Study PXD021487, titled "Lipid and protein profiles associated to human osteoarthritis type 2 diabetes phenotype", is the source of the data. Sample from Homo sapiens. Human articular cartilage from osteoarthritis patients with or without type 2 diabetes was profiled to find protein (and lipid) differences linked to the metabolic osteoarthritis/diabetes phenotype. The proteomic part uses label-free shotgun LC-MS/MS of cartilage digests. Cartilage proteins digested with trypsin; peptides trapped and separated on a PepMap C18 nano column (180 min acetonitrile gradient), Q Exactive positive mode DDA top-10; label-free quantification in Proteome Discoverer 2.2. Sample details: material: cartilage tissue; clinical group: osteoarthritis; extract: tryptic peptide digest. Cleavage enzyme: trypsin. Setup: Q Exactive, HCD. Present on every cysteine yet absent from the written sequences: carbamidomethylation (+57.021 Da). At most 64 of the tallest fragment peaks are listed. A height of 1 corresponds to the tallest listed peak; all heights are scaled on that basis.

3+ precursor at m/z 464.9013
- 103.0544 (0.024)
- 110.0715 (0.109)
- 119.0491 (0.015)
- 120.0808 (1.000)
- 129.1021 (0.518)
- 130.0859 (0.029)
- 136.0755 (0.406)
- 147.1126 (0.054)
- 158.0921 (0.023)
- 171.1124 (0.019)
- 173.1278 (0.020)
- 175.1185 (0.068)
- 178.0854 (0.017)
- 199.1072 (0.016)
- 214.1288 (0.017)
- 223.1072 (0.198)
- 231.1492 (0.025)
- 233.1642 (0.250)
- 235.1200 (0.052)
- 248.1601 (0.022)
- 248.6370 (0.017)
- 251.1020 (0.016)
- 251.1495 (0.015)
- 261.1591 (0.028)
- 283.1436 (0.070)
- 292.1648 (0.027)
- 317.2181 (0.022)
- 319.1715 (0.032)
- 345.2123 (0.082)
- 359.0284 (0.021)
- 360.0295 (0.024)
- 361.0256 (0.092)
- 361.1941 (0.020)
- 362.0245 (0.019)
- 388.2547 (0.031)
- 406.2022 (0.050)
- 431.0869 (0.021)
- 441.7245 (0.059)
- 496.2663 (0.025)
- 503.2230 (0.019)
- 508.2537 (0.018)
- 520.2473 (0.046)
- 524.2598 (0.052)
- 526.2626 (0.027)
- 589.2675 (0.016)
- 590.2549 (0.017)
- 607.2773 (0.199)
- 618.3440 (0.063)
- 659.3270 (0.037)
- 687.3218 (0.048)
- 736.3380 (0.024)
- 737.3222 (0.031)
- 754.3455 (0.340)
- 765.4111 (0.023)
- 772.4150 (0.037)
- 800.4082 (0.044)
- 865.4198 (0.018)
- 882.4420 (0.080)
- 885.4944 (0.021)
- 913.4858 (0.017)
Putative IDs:
- FLSYKFSNSGSR (near certain)
Mods: none; Calculated mass: 1391.6834 Da; Precursor error: -0.9 ppm; Share of listed intensity explained: 63%; Cleavages seen: 8 of 11; Source protein: Phospholipase A2, membrane associated (PLA2G2A, P14555); Taxon: Homo sapiens; Measured neutral mass: 1391.682 Da; Order taken from the database: F1-L2, S3-Y4, G10-S11
Annotation:
  175.12 y(1)
  319.17 y(3)
  406.20 y(4)
  520.25 y(5)
  607.28 y(6)
  754.35 y(7)
  882.44 y(8)
  441.72 y(8)^2
  261.16 b(2)
  158.09 y(1)-17
  503.22 y(5)-17
  589.27 y(6)-18
  590.25 y(6)-17
  736.34 y(7)-18
  737.32 y(7)-17
  865.42 y(8)-17
  233.16 a(2)
  223.11 int(SY-28)
  251.10 int(SY)
  292.16 int(YK)
  526.26 int(SYKF)
  120.08 immonium F
  136.08 immonium Y